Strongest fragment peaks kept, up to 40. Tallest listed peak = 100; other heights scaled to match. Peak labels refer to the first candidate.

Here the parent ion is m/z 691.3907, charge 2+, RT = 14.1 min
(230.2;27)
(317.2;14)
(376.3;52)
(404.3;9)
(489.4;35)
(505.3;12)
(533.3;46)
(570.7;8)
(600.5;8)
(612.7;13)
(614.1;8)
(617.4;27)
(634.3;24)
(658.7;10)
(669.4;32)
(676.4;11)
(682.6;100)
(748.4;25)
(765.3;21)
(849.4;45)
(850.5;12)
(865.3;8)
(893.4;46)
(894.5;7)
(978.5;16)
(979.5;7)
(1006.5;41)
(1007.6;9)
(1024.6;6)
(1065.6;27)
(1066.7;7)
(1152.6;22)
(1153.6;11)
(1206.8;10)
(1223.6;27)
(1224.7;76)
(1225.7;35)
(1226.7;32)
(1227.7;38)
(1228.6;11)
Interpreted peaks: {"y1": 376.3, "y2": 489.4, "y3": 617.4, "y4": 748.4, "y5": 849.4, "y6": 978.5, "y7": 1065.6, "b1": 317.2, "b2": 404.3, "b3": 533.3, "b4": 634.3, "b5": 765.3, "b6": 893.4, "b7": 1006.5, "y3-NH3": 600.5, "a3": 505.3, "a6": 865.3, "p-H2O²⁺": 682.6, "y5 M+1": 850.5, "b6 M+1": 894.5, "y6 M+1": 979.5, "b7 M+1": 1007.6, "y7 M+1": 1066.7}
Putative peptide: [TMT6plex]-SSETMQLK[TMT6plex]
Est. probability: 99%
Other contenders: nothing close
Calculated mass: 1380.7688 Da; Error: -1.4 ppm; Explained intensity: 61%; Bond coverage: 7 of 7; Taxon: Homo sapiens; Precursor neutral mass: 1380.767 Da

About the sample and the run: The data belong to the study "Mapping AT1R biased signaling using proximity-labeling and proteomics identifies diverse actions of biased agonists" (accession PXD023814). The biological source of the sample is Homo sapiens. Conditions of this sample: material: cells (streptavidin-enriched proximity-labeled proteins); genotype: doxycycline-inducible AT1R-APEX overexpression; extract: biotin-streptavidin enrichment; method: TMT multiplexed labeling, Orbitrap. Digest: trypsin. Fragmented using CID. The fragment scans are low resolution (about ±0.5 m/z).